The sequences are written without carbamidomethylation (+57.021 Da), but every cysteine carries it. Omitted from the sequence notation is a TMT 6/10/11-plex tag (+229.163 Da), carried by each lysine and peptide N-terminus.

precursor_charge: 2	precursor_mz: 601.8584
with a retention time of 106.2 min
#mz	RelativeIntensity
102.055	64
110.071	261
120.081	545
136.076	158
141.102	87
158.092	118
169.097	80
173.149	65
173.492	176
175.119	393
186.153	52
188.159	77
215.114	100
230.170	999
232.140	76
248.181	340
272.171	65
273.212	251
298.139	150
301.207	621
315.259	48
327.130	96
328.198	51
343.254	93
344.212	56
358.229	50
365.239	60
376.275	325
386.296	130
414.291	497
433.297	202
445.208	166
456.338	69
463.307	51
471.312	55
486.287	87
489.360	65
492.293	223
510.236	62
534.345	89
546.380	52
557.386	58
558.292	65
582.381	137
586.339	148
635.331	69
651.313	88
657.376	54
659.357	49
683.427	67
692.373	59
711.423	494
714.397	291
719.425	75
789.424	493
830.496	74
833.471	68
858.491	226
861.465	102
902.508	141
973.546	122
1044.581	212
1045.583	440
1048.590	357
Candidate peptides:
#1 ALPAEFIGR | secure, 99%
Molecular formula: C53[13C]4H92N13[15N]O14 | Precursor mass error: +0.0 ppm | Explained intensity: 57% | Bond coverage: 8 of 8 | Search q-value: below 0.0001 | Order not fixed by the main ion series: none
Ions assigned:
ion	m/z
tag ion	230.170
b1	301.207
immonium F	120.081
b2	414.291
b5	711.423
y7	789.424
y1	175.119
a1	273.212
b6	858.491
y4	492.293
int(PAEF)	445.208
int(PAE)	298.139
y8	902.508
b4	582.381
a2	386.296
y1-17	158.092
y2-17	215.114
int(PA-28)	141.102
int(PA)	169.097
y2	232.140
a6	830.496
a5	683.427
int(PAEFI)	558.292
immonium E	102.055
y6	692.373
y3-17	328.198

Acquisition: The sample material stems from Sus scrofa domesticus. Recorded for this sample: strain: Large White; material: myocardial tissue. Protease for the digest: trypsin. The instrument in this experiment was Orbitrap Fusion; ions were fragmented by HCD.